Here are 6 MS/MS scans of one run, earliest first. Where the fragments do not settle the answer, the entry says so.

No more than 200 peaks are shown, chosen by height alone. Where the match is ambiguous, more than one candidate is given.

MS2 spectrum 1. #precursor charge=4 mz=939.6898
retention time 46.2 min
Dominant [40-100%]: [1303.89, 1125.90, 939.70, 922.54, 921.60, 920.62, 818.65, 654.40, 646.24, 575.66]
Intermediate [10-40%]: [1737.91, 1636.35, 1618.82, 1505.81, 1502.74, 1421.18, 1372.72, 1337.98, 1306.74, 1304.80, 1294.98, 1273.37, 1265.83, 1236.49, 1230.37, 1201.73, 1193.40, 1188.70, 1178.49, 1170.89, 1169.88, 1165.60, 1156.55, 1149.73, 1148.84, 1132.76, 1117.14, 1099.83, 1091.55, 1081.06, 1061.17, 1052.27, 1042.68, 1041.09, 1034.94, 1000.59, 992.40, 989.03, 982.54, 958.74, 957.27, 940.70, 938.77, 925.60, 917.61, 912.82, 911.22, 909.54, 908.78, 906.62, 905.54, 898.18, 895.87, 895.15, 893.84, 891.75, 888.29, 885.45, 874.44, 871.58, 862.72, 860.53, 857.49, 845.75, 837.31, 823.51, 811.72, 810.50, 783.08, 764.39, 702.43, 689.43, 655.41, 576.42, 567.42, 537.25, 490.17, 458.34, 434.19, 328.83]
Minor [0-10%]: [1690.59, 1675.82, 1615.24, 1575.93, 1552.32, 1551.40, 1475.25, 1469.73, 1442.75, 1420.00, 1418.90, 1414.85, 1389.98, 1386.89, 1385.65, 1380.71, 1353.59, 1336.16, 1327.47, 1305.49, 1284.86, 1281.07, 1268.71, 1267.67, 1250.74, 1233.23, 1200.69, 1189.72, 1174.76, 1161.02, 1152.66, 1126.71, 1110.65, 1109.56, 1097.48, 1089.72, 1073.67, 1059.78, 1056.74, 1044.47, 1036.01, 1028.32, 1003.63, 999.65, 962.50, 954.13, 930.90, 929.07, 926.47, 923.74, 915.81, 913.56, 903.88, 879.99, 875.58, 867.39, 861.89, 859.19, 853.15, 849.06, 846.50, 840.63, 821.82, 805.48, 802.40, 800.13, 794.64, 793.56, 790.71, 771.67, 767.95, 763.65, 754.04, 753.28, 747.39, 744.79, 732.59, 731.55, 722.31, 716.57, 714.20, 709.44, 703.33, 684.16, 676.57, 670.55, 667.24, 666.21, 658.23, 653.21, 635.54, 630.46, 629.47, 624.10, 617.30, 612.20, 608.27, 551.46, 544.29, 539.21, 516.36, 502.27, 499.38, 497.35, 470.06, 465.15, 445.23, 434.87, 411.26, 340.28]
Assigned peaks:
ion	m/z
y12++	575.66
b6	629.47
y7	654.40
y7 iso1	655.41
y9	810.50
y17++	818.65
b8	871.58
y10-H2O	920.62
y10-NH3	921.60
y10-NH3 iso1	922.54
b10-NH3	982.54
b10	999.65
b18++	1003.63
y22++	1125.90
y12	1149.73
b22++	1201.73
b23++	1230.37
y24++	1233.23
b24++	1303.89
y28++	1442.75
b14	1505.81
Peptide candidates:
  AQAPNM[Oxidation]NQGAQYQSPQFQNPQGGFPNQGVPAGNAPK via the M+1 peak: 0.35
  AQAPNM[Oxidation]NQGAQYQSPQFQN[Deamidated]PQGGFPNQGVPAGNAPK: 0.15
  AQAPNM[Oxidation]NQGAQYQSPQ[Deamidated]FQNPQGGFPNQGVPAGNAPK: 0.10
  AQAPNM[Oxidation]NQGAQYQSPQFQ[Deamidated]NPQGGFPNQGVPAGNAPK: 0.10

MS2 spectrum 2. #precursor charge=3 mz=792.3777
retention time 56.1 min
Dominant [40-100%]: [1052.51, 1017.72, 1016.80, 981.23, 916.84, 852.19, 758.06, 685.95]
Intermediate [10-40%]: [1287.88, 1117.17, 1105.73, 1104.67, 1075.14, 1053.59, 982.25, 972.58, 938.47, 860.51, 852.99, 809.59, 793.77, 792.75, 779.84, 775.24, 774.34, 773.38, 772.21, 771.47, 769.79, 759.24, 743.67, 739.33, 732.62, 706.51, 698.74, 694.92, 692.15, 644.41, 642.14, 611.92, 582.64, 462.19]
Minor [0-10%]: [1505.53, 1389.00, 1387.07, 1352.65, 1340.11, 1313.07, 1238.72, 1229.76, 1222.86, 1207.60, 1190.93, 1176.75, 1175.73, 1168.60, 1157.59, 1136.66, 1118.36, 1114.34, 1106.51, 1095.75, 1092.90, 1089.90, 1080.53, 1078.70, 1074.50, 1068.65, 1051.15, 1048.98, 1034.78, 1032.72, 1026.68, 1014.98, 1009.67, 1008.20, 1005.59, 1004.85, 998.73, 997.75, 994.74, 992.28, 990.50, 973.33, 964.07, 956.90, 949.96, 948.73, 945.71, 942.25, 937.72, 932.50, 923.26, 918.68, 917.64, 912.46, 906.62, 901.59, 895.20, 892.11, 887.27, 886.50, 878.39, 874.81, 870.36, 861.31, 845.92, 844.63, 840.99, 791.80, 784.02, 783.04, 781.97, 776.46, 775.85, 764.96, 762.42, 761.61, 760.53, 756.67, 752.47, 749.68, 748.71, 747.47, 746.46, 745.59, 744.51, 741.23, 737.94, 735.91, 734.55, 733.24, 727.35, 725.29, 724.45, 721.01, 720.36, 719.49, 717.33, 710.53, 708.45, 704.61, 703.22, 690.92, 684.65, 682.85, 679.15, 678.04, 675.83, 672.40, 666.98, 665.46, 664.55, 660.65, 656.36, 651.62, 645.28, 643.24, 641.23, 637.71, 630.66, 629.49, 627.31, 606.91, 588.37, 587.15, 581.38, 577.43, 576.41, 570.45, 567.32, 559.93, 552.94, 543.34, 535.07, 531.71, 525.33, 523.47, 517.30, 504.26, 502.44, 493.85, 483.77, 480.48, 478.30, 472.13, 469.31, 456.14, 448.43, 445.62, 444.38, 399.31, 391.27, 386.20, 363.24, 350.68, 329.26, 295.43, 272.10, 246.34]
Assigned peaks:
ion	m/z
b3	272.10
y16+++	611.92
y11++	656.36
y13++	758.06
y15++	852.19
b9	860.51
y16++	916.84
y17-H2O++	972.58
y17++	981.23
y18-H2O++	1008.20
y18++	1016.80
y19++	1052.51
y20++	1117.17
Peptide candidates:
  AAEAAEESTGFFTPN[Deamidated]NKIDFSK: 0.25

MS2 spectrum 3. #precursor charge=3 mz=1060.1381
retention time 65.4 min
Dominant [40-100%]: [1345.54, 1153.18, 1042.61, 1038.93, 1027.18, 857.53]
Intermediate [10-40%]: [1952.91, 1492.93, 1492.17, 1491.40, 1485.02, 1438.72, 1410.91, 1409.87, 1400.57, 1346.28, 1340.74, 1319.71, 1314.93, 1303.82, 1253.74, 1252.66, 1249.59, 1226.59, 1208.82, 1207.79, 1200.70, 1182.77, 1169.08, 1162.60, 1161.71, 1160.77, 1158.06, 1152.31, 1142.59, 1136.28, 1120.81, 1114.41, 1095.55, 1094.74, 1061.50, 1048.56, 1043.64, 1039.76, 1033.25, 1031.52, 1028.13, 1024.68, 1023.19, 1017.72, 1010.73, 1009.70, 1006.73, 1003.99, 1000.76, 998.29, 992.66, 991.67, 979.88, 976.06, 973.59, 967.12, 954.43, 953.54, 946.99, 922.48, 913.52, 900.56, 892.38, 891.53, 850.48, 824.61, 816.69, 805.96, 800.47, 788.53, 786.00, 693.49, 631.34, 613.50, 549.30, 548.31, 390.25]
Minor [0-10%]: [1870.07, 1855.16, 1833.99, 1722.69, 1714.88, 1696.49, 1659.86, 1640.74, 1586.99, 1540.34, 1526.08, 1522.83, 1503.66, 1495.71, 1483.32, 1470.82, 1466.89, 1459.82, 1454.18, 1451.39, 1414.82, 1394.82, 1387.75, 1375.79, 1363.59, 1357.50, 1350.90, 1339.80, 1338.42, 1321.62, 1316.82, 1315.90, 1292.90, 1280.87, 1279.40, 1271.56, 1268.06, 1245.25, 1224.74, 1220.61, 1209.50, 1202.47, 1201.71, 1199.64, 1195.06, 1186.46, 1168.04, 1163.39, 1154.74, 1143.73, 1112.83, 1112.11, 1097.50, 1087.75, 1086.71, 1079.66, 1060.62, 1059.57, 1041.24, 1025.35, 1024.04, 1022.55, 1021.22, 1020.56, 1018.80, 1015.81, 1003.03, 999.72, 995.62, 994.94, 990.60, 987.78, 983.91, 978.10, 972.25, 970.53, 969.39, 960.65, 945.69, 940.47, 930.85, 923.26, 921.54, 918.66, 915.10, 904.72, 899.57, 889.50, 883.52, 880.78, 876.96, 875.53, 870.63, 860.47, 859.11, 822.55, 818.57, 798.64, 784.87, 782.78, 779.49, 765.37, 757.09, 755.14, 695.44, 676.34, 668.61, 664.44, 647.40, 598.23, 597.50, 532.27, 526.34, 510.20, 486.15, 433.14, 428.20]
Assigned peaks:
ion	m/z
y3	433.14
y4	548.31
y11++	613.50
y7	857.53
b7	875.53
b8	990.60
y18++	1009.70
y27+++	1027.18
b10-H2O	1142.59
b10-H2O iso1	1143.73
b21++	1161.71
y23++	1252.66
y12	1340.74
y24++	1345.54
y27++	1540.34
Peptide candidates:
  VPYEWSLDGISNTQTM[Oxidation]N[Deamidated]PASLGHDDEER: 0.40
  VPYEWSLDGISN[Deamidated]TQTM[Oxidation]NPASLGHDDEER: 0.10
  VPYEWSLDGISNTQ[Deamidated]TM[Oxidation]NPASLGHDDEER: 0.10
Positional isomers that this scan does not fully resolve.

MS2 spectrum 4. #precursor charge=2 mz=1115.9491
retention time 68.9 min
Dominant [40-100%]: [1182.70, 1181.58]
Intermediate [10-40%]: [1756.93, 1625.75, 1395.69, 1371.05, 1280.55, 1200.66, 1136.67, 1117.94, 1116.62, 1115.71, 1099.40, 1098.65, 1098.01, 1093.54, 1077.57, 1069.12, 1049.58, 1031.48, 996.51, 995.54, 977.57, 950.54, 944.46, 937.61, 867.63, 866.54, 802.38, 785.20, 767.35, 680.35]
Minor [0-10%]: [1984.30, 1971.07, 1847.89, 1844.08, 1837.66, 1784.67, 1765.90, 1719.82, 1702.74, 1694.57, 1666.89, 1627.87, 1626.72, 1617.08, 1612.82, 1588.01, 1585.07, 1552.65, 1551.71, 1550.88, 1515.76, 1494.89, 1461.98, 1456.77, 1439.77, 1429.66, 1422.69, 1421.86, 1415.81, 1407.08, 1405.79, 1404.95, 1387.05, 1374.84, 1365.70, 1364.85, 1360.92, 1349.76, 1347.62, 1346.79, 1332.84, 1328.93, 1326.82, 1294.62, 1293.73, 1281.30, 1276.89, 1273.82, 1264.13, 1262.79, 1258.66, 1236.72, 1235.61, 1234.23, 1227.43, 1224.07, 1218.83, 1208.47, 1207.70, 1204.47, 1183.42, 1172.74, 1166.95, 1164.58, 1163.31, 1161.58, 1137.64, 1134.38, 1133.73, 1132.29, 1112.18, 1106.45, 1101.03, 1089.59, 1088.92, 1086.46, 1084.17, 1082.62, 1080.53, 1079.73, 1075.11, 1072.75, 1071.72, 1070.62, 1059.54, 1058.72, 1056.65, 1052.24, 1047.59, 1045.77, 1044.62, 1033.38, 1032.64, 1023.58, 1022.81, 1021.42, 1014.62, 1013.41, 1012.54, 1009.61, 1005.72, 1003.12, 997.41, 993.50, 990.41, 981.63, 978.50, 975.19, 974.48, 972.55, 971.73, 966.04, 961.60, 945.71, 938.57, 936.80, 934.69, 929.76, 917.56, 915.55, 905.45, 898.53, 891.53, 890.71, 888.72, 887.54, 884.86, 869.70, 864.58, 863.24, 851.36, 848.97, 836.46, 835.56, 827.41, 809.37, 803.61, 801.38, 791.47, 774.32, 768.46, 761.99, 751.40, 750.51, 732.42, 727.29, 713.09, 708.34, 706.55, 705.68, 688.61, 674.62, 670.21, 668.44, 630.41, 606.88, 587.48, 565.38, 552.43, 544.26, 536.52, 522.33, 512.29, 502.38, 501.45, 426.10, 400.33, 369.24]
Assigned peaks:
ion	m/z
b4-H2O	369.24
y5	565.38
y6	680.35
y7-H2O	791.47
y7	809.37
b8	835.56
y8	866.54
b9	950.54
y9-H2O	977.57
y9	995.54
y9 iso1	996.51
b10-H2O	1031.48
b10-H2O iso1	1032.64
b10	1049.58
y10-NH3	1164.58
y10	1181.58
y10 iso1	1182.70
b11	1235.61
b11 iso1	1236.72
y11	1280.55
y12	1395.69
y14	1625.75
y14 iso1	1626.72
y15	1756.93
Peptide candidates:
  ADLSSMTEDVWEGEDGDM[Oxidation]AR via the M+1 peak: 0.99
Cleavages seen: 10 of 19
Order not fixed by the main ion series: A1-S5, T7-E8, G16-R20

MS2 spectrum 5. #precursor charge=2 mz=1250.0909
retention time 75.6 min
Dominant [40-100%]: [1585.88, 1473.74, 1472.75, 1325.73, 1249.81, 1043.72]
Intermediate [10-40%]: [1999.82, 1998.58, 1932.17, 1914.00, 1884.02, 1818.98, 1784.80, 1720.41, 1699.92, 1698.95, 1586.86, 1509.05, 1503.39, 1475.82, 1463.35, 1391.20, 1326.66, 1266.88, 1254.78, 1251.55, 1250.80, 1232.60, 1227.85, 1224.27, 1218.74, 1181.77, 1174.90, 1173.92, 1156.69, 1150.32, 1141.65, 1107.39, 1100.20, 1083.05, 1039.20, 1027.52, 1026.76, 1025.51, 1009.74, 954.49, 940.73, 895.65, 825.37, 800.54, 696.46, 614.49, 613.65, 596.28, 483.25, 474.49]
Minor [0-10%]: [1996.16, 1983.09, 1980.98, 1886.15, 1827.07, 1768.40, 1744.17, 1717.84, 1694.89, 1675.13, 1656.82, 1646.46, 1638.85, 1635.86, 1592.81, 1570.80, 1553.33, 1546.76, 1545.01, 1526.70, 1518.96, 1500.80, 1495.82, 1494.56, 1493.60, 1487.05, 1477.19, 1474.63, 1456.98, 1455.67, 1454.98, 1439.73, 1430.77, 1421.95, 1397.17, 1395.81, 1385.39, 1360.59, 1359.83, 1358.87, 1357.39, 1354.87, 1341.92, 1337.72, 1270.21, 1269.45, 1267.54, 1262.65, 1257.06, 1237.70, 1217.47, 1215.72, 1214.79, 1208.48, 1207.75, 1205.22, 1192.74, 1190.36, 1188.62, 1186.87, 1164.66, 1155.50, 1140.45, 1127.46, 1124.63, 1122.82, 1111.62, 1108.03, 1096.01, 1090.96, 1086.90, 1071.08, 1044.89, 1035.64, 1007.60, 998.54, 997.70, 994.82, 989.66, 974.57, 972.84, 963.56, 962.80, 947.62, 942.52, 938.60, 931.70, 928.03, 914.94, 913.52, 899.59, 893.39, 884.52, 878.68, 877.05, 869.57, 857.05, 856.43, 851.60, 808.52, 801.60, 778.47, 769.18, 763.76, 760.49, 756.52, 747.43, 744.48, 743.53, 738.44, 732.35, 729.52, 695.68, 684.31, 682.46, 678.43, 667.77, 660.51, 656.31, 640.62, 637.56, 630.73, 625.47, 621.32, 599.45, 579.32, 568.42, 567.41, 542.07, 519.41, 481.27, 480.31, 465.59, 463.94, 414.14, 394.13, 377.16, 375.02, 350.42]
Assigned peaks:
ion	m/z
y4	567.41
y4 iso1	568.42
y5-H2O	678.43
y5	696.46
b8	800.54
b8 iso1	801.60
y6-NH3	808.52
y6	825.37
b9-H2O	895.65
y7	954.49
y8-H2O	1007.60
b10-NH3	1009.74
y8	1025.51
b10	1026.76
y18++	1043.72
y19++	1100.20
b11-NH3	1156.69
b11	1173.92
b12-NH3	1227.85
y10-NH3	1237.70
y10	1254.78
y11	1325.73
y11 iso1	1326.66
b13-NH3	1341.92
b13	1358.87
b13 iso1	1359.83
y12-NH3	1455.67
b14-NH3	1456.98
y12	1472.75
y12 iso1	1473.74
b15	1545.01
y13	1585.88
y13 iso1	1586.86
y14	1698.95
y14 iso1	1699.92
y15	1827.07
y16	1884.02
b18-H2O	1914.00
b18	1932.17
y17-H2O	1980.98
Peptide candidates:
  SLVISN[Deamidated]GQIIFANDAEEENDYR via the M+1 peak: 0.85
  SLVISNGQ[Deamidated]IIFANDAEEENDYR via the M+1 peak: 0.05
Cleavages seen: 15 of 21
Species: Butyrivibrio fibrisolvens
Order not fixed by the main ion series: S1-V3, S5-N6, N19-R22

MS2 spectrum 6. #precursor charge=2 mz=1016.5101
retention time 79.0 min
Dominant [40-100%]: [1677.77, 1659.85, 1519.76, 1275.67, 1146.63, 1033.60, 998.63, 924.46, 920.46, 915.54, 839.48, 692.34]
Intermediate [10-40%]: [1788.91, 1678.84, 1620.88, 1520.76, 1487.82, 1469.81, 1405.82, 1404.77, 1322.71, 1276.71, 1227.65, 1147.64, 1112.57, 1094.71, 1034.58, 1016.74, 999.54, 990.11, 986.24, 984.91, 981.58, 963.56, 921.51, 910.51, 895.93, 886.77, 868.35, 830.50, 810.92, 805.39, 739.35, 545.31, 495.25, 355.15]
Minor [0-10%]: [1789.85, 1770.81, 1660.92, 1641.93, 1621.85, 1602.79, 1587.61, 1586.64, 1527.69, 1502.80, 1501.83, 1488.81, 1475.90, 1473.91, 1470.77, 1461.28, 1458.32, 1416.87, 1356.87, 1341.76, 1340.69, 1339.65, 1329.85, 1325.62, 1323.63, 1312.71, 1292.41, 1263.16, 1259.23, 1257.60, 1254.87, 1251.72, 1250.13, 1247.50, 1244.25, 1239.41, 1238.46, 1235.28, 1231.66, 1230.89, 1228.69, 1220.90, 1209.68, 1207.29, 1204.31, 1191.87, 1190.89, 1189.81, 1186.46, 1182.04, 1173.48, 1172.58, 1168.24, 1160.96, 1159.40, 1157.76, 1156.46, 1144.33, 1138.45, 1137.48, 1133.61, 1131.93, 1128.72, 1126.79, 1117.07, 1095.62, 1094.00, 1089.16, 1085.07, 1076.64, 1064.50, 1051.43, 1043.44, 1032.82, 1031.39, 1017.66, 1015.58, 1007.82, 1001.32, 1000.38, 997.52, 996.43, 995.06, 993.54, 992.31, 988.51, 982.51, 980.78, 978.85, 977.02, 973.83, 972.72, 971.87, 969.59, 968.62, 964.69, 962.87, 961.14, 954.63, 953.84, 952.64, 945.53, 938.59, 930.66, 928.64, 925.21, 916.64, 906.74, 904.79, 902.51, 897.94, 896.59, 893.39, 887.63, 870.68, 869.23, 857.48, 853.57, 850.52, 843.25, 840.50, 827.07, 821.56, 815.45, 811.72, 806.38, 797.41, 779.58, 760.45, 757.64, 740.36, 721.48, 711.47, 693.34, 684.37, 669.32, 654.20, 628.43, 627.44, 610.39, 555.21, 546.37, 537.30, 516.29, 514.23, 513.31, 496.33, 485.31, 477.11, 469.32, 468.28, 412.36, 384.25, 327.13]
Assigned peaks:
ion	m/z
b4 or y3-H2O	355.15
a5	384.25
b5	412.36
a6	485.31
b6-H2O	495.25
b6-H2O iso1	496.33
b6	513.31
y5	545.31
y5 iso1	546.37
b7-H2O	610.39
b7	628.43
y6	692.34
y6 iso1	693.34
b8-H2O	739.35
y7	805.39
y7 iso1	806.38
y14++	810.92
y15++	839.48
b9-H2O	868.35
b9-H2O iso1	869.23
y16++	895.93
y8	920.46
y8 iso1	921.51
y17++	924.46
b10	999.54
b10 iso1	1000.38
y9	1033.60
y9 iso1	1034.58
b11	1112.57
y10	1146.63
y10 iso1	1147.64
b12-H2O	1209.68
b12	1227.65
b12 iso1	1228.69
y11	1275.67
y11 iso1	1276.71
b13-H2O	1322.71
b13	1340.69
b13 iso1	1341.76
y12	1404.77
y12 iso1	1405.82
b14-H2O	1469.81
b14	1487.82
b14 iso1	1488.81
y13	1519.76
y13 iso1	1520.76
y14-H2O	1602.79
y14	1620.88
y14 iso1	1621.85
b16-H2O	1641.93
b16	1659.85
b16 iso1	1660.92
y15	1677.77
y15 iso1	1678.84
b17	1788.91
b17 iso1	1789.85
Peptide candidates:
  ALGIGTN[Deamidated]EEIIDLFGDEPK: 0.98
Error: +0.4 ppm
Cleavages seen: 15 of 18
Species: Butyrivibrio fibrisolvens
Order not fixed by the main ion series: A1-L2, G15-D16, P18-K19

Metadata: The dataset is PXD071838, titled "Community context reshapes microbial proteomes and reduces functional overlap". The protein sample was treated with trypsin for digestion. Peptides were fragmented with CID. The fragment scans are low resolution (about ±0.5 m/z).